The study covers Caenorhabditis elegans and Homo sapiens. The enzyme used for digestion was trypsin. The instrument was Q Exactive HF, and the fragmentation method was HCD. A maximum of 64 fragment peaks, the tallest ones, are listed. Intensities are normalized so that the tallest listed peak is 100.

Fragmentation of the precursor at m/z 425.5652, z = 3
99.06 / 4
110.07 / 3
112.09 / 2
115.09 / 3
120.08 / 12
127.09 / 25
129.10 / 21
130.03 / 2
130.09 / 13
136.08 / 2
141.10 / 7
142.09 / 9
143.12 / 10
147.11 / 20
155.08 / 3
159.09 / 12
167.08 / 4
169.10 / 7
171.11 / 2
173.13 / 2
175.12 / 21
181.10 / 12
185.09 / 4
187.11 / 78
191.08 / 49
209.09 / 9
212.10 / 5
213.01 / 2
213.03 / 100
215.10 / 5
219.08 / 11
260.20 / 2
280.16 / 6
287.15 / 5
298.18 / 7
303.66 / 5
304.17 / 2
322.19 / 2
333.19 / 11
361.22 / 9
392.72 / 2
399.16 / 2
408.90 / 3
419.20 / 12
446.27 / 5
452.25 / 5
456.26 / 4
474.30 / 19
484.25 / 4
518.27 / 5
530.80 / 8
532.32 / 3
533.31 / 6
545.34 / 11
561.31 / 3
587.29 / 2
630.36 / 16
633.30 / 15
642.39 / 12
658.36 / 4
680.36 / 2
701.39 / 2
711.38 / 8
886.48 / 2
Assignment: DVFRDPALK(+58.01)R [0.75] / none of these [0.25]
Neutral mass: 1273.674 Da
Labelled peaks:
112.09 → R-NH3 immonium
120.08 → F immonium
175.12 → y1+
187.11 → a2+
215.10 → b2+
361.22 → y2+
419.20 → FRD internal
474.30 → y3+
518.27 → b4+
530.80 → y8++
545.34 → y4+
633.30 → b5+
642.39 → y5+